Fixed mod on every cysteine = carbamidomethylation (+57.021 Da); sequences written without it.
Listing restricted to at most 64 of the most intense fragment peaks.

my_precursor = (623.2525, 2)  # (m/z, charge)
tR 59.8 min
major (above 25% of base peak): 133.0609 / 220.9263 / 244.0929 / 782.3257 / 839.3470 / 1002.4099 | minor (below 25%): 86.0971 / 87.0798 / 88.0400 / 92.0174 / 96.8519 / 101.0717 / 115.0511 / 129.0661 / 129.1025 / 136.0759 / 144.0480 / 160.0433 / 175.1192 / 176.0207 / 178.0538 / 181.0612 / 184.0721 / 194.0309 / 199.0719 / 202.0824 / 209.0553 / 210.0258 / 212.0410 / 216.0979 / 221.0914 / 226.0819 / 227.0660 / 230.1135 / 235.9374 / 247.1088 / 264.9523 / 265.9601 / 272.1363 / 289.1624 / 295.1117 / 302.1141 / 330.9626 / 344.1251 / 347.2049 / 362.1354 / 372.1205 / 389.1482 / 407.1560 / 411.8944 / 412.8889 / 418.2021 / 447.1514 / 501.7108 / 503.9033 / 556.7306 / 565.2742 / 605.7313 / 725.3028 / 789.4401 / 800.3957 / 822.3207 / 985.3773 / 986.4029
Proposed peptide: DQYGGCFENR
ID confidence: 0.99
Other candidates: none in contention
Elemental formula: C51H72N16O19S; Calculated mass: 1244.4880 Da; Precursor error: +1.9 ppm; Intensity explained: 66%; Cleavages seen: 8 of 9; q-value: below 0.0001; Protein match: Probable FMN oxidoreductase (PA3723, Q9HXR8); Precursor neutral mass: 1244.490 Da; Order not shown by the fragments: D1-Q2
Ion assignments: {"a1": 88.0400, "imm. Q": 101.0717, "GG internal": 115.0511, "imm. Y": 136.0759, "y1": 175.1192, "a2": 216.0979, "YG internal": 221.0914, "b2-18": 226.0819, "b2-17": 227.0660, "b2": 244.0929, "y2-17": 272.1363, "y2": 289.1624, "b3-18": 389.1482, "b3": 407.1560, "y3": 418.2021, "b4-17": 447.1514, "y8(2+)": 501.7108, "y9-18(2+)": 556.7306, "y4": 565.2742, "y5": 725.3028, "y6": 782.3257, "y7-17": 822.3207, "y7": 839.3470, "y8-17": 985.3773, "y8": 1002.4099}

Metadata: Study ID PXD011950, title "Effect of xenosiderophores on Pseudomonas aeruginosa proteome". Source species: Pseudomonas aeruginosa PAO1. Conditions of this sample: strain: PAO1; material: cell lysate; medium: iron-starvation medium. Digested with trypsin. The mass spectrometer was Q Exactive.